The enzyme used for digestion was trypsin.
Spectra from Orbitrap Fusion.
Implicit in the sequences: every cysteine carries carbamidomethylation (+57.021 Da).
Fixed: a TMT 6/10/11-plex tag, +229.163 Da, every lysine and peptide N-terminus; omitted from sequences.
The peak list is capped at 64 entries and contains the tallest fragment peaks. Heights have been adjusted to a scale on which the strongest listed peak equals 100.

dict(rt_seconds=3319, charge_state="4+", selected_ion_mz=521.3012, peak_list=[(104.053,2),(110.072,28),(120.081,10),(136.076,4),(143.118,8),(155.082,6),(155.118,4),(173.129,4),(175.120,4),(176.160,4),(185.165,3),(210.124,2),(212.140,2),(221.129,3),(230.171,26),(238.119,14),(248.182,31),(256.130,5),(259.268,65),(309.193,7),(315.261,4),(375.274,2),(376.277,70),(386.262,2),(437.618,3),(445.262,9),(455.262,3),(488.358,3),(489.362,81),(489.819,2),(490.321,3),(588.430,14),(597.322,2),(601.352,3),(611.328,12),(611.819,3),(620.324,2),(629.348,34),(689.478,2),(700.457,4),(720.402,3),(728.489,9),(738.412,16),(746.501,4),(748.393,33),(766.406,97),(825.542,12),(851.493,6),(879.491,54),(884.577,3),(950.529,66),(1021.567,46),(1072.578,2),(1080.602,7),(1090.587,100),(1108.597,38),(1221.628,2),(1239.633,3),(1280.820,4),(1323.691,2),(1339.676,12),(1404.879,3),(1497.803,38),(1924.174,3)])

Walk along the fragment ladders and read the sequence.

Neutral mass 2081.176 Da (precursor m/z 521.3012, 4+).

y-ion ladder, read starting at the C-terminus, from H2O plus a proton (19.018):
y1 376.277: +357.259 = K(+229.16)
y2 489.362: +113.085 = L/I
y3 588.430: +99.068 = V
y4 689.478: +101.048 = T
y5 746.501: +57.023 = G
Last y ion to whole peptide (MH+): 1335.68 = an unread stretch

b series, read from the N-terminus, starting from a proton (1.007):
b2 445.262: +444.255 = a gap that could be N + T, or Q + S, after taking off the terminal +229.16
b4 629.348: +184.086 = a gap that could be P + S
b5 766.406: +137.058 = H
b6 879.491: +113.085 = L/I
b7 950.529: +71.038 = A
b8 1021.567: +71.038 = A
b9 1108.597: +87.030 = S
b10 1239.633: +131.036 = M

Between the cleavages of b 1239.633 and y 746.501, by the precursor mass: 97.06 = P

These singly charged ions give only part of the sequence: <gap 444.255><gap 184.086>HLAASMPGTVLK. Read L as L or I.

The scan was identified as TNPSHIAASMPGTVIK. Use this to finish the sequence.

(tmt)-TN weighs 444.254, for the gap of 444.255.
PS weighs 184.085, for the gap of 184.086.
Whole peptide: calculated 2081.171 Da, measured 2081.176.

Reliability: almost certain
Fragment matches: 376.28 [y1], 489.36 [y2], 588.43 [y3], 689.48 [y4], 746.50 [y5], 445.26 [b2], 629.35 [b4], 766.41 [b5], 879.49 [b6], 950.53 [b7], 1021.57 [b8], 1108.60 [b9], 1239.63 [b10], 620.32 [b10(2+)], 728.49 [y5-H2O], 825.54 [y6-H2O], 748.39 [b5-H2O], 1090.59 [b9-H2O], 1221.63 [b10-H2O], 601.35 [a4], 738.41 [a5], 851.49 [a6], 1080.60 [a9], 155.08 [int PG], 238.12 [int PGT-H2O], 256.13 [int PGT], 104.05 [imm. M], 110.07 [imm. H], 230.17 [whole tag]